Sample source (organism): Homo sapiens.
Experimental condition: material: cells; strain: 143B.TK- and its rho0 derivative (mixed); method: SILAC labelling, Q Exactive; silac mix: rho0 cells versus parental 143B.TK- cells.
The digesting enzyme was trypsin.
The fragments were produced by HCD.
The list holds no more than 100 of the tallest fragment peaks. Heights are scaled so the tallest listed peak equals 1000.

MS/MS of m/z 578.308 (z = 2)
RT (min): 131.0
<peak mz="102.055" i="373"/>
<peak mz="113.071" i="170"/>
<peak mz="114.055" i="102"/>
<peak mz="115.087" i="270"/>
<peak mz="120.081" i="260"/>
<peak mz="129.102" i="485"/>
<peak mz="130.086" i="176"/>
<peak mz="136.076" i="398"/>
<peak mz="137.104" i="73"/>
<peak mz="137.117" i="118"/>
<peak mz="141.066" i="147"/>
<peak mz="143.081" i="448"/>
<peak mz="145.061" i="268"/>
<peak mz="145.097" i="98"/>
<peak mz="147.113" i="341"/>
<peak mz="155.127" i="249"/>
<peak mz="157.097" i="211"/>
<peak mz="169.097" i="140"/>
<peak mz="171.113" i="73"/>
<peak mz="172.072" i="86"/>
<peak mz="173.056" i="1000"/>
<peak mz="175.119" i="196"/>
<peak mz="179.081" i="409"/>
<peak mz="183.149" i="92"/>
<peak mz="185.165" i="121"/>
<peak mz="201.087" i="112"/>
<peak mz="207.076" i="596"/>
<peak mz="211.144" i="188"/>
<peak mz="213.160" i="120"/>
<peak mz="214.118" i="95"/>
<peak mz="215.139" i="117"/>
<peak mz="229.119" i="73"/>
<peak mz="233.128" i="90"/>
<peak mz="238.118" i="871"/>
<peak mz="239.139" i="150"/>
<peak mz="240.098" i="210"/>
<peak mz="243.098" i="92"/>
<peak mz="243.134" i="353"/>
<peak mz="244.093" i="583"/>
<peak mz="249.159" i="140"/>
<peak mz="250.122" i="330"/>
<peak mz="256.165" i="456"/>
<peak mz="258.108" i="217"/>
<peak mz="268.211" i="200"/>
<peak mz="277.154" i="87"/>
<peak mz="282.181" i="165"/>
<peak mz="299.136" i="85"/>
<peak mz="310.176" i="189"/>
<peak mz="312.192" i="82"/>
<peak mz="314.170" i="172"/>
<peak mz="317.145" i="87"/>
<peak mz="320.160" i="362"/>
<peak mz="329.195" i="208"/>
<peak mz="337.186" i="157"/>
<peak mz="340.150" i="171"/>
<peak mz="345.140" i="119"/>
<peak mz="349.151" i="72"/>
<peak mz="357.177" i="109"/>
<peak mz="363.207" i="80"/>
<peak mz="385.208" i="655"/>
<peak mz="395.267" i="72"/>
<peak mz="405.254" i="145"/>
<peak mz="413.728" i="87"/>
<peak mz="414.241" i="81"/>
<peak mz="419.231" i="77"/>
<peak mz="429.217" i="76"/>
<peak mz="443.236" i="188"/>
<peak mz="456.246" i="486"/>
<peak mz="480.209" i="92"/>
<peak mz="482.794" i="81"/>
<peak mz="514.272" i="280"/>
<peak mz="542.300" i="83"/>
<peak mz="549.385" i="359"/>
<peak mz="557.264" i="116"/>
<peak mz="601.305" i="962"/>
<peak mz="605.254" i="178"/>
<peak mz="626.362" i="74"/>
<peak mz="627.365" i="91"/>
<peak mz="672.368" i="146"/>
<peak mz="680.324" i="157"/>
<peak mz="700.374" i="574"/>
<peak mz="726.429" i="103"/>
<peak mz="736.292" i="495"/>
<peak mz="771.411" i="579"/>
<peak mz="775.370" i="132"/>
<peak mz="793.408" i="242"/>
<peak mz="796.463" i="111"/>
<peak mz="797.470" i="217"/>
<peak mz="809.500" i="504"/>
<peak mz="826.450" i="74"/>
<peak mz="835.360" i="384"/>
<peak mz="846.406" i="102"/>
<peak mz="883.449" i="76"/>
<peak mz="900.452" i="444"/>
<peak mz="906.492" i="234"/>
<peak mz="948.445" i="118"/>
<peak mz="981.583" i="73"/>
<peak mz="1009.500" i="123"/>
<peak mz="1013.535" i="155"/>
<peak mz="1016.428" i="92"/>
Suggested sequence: [Carbamyl]-VLEAVSANPGR
Confidence: very strong, 99%
Other contenders: none in contention
Intensity explained: 28% | Protein match: tRNA (guanine(26)-N(2))-dimethyltransferase (TRMT1, Q9NXH9) | Residues: 411-421 | Observed mass: 1154.601 Da | Order not fixed by the main ion series: P9-G10
Annotation:
y1: 175.119
y3: 329.195
y4: 443.236
y5: 514.272
y6: 601.305
y7: 700.374
y8: 771.411
y9: 900.452
y10: 1013.535
b1: 143.081
b2: 256.165
b3: 385.208
b4: 456.246
a1: 115.087
int LEA: 314.170
E immonium: 102.055